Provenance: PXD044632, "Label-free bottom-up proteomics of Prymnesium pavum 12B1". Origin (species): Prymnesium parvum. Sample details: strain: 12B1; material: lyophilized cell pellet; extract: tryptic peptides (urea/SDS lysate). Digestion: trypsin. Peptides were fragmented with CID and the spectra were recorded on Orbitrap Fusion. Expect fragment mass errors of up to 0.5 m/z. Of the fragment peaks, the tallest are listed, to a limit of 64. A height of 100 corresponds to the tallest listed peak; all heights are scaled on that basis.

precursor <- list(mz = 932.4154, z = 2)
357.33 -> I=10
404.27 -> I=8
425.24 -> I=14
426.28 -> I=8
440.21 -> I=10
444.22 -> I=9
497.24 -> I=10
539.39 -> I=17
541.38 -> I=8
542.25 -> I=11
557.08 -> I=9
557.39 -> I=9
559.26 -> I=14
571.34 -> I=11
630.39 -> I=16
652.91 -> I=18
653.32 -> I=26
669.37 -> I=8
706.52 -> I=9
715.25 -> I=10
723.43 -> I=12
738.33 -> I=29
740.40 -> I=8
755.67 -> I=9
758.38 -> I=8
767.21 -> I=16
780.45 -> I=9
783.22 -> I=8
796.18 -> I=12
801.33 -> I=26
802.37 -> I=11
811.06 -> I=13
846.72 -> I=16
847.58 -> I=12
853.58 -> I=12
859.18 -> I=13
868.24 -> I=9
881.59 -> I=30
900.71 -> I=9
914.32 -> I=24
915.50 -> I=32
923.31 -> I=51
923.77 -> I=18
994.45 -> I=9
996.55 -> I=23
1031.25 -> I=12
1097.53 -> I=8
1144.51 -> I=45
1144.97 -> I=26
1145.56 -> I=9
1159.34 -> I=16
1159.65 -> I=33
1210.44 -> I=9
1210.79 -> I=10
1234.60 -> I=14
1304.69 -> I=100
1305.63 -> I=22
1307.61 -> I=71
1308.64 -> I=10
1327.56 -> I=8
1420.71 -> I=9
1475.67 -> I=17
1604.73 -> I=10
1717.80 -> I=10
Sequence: GWSDC(cam)VYDNHQIELK
ID confidence: 0.99
Molecular formula: C81H118N22O27S
Intensity explained: 24%
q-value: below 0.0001
Species: Prymnesium parvum
Observed mass: 1862.816 Da
Stretches of unproven order: G1-W2, S3-V6, Q11-I12
Peak assignments: y5 = 630.39, b12^2 = 738.33, y13^2 = 811.06, b7 = 868.24, y7 = 881.59, precursor-H2O^2 = 923.31, y8 = 996.55, b9 = 1097.53, y9 = 1159.65, b10 = 1234.60, b12 = 1475.67, b13 = 1604.73, b14 = 1717.80